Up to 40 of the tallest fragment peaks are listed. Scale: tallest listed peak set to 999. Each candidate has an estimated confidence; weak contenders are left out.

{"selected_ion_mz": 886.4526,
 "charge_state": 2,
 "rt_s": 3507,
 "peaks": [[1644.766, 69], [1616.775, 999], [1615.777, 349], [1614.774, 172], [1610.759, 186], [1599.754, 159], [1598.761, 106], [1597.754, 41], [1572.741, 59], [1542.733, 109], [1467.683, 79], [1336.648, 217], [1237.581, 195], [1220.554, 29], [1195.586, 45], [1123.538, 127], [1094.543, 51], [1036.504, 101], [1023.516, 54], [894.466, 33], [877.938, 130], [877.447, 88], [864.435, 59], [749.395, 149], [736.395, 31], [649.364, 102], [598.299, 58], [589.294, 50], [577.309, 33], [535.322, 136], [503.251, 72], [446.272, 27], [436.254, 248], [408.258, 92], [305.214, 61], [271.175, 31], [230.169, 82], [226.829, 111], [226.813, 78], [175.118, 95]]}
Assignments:
175.118	y1
446.272	y4
577.309	y5
749.395	y7
1036.504	y10
1123.538	y11
1237.581	y12
1336.648	y13
436.254	b1
535.322	b2
649.364	b3
736.395	b4
894.466	b6
1023.516	b7
1094.543	b8
1195.586	b9
271.175	y2-NH3
1220.554	y12-NH3
1467.683	b12-NH3
408.258	a1
877.447	p-H2O²⁺
877.938	p-NH3²⁺
305.214	whole tag
ID: (+304.21)-MVNSGTEATMSAIR
Posterior probability: 99%
Formula: C66[13C]7H127N19[15N]2O25S2 | Calculated monoisotopic mass: 1770.8929 Da | Intensity explained: 44% | Backbone bonds with an ion: 10 of 13 | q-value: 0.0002 | Order not fixed by the main ion series: G5-T6, S11-I13

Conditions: Digestion: trypsin. Instrument used: Orbitrap Fusion Lumos.